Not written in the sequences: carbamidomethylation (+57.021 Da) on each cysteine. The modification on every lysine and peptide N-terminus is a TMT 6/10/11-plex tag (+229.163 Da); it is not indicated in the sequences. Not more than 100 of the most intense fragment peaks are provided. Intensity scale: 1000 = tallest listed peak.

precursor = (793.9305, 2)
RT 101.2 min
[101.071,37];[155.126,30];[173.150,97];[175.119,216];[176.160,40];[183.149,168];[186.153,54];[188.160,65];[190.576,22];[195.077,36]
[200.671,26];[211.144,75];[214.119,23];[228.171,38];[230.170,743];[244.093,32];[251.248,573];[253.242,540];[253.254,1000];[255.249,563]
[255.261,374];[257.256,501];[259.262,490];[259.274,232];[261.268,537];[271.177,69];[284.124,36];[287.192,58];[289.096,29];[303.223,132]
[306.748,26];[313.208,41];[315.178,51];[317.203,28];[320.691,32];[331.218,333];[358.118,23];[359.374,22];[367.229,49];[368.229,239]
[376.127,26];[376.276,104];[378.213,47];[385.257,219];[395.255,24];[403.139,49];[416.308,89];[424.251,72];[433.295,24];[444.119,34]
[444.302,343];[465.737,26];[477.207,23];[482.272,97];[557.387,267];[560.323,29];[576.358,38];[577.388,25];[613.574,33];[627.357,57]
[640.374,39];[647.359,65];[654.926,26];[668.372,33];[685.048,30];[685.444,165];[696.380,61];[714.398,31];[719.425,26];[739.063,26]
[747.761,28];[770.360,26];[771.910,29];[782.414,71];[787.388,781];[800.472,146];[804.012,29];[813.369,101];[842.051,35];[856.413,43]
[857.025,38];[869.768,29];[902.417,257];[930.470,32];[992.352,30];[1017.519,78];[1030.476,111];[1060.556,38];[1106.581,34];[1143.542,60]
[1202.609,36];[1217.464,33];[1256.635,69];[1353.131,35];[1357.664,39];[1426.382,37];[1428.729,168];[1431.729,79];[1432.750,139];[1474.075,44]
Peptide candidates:
  TLIQN(+0.98)CGANPIR (99%)
Mods: deamidation on N5; Formula: C64[13C]4H116N19[15N]O21S; Monoisotopic mass: 1585.8449 Da; Mass error: +1.0 ppm; Explained intensity: 37%; Cleavages seen: 9 of 11; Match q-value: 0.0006; Protein: T-complex protein 1 subunit gamma (MGAL_10B045518, A0A8B6E7D7); Location: 440-451; Observed mass: 1585.846 Da; Order taken from the database: A8-N9, P10-I11
Fragment assignments: 175.119 is y1+ | 385.257 is y3+ | 627.357 is y6+ | 787.388 is y7+ | 902.417 is y8+ | 1030.476 is y9+ | 1256.635 is y11+ | 331.218 is b1+ | 444.302 is b2+ | 557.387 is b3+ | 685.444 is b4+ | 800.472 is b5+ | 1017.519 is b7+ | 1202.609 is b9+ | 271.177 is y2-NH3+ | 368.229 is y3-NH3+ | 482.272 is y4-NH3+ | 770.360 is y7-NH3+ | 303.223 is a1+ | 416.308 is a2+ | 289.096 is internal CGA | 403.139 is internal CGAN | 101.071 is imm Q | 230.170 is cleaved tag

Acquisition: The sample material stems from Mytilus galloprovincialis. Protein cleavage by trypsin. Instrument = LTQ Orbitrap Elite.